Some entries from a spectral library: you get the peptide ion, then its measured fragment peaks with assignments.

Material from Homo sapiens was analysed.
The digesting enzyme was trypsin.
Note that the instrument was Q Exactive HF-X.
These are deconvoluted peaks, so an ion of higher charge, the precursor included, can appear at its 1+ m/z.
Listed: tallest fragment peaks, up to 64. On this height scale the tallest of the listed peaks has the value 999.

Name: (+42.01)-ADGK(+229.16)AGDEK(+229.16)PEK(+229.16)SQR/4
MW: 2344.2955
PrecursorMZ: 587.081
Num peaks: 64
102.055 18 E immonium
110.072 47
112.087 26 R-NH3 immonium
114.055 50 b1
136.076 65
155.126 23
156.124 27
158.093 18 y1-NH3
158.130 16
173.056 18
173.150 38
175.120 168 y1
176.160 21
188.160 18
229.083 59 b2
230.171 376 intact tag
249.161 24
286.104 19 b3
313.245 30
330.271 35
386.261 20
415.287 29
658.374 37
730.940 27
747.470 56 y4
886.450 118 b7
973.565 40 y6
1109.545 43
1144.681 16
1173.544 17
1175.707 18
1210.642 20
1284.716 45
1287.727 27
1302.744 81
1305.751 58
1330.825 95 y7
1441.855 41 y8-H2O
1459.864 321 y8
1574.896 42 y9
1614.886 16 y10-NH3
1631.923 49 y10
1685.933 20 y11-NH3
1702.955 59 y11
1806.998 35
1945.095 34
1960.110 169
1964.121 65
2019.053 40
2031.063 58
2036.076 111
2059.129 24
2077.140 26
2116.139 20
2117.234 414 y13
2143.203 26 a14
2171.181 61 b14
2173.176 93
2188.182 212
2190.190 497
2219.189 20
2232.260 74 y14
2328.296 74
2345.309 999 p
P(correct): 0.99